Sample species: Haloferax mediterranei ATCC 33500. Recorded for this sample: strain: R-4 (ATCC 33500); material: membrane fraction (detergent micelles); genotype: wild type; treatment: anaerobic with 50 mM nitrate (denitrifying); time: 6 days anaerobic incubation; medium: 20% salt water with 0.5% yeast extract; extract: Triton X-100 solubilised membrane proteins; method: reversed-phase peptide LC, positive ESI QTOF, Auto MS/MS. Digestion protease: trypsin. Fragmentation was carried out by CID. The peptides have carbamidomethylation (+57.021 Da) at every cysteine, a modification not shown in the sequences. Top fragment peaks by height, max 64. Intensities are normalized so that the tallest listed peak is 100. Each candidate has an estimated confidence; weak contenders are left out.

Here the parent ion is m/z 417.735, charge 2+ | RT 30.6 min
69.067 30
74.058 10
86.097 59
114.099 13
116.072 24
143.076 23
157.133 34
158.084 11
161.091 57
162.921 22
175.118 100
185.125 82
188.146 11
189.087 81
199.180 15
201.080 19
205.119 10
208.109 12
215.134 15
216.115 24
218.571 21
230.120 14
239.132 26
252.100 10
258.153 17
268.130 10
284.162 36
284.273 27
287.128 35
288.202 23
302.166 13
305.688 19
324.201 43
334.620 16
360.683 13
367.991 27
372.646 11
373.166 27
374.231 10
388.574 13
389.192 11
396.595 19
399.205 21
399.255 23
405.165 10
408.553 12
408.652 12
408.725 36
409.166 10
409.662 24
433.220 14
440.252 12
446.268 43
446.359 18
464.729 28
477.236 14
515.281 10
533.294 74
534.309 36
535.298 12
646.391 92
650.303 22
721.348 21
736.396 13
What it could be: {"STLSSALR": 0.95}
Molecular formula: C34H63N11O13
Cleavages seen: 5 of 7
Neutral mass: 833.455 Da
Residues the ladder does not order: S1-T2, S5-A6
Assigned peaks: 175.118 y1 | 646.391 y6 | 189.087 b2 | 533.294 y5 | 86.097 Imm-L/I | 161.091 a2 | 446.268 y4 | 408.725 precursor-H2O 2+ | 284.162 b3-H2O | 288.202 y2 | 258.153 y5-H2O 2+ | 302.166 b3 | 74.058 Imm-T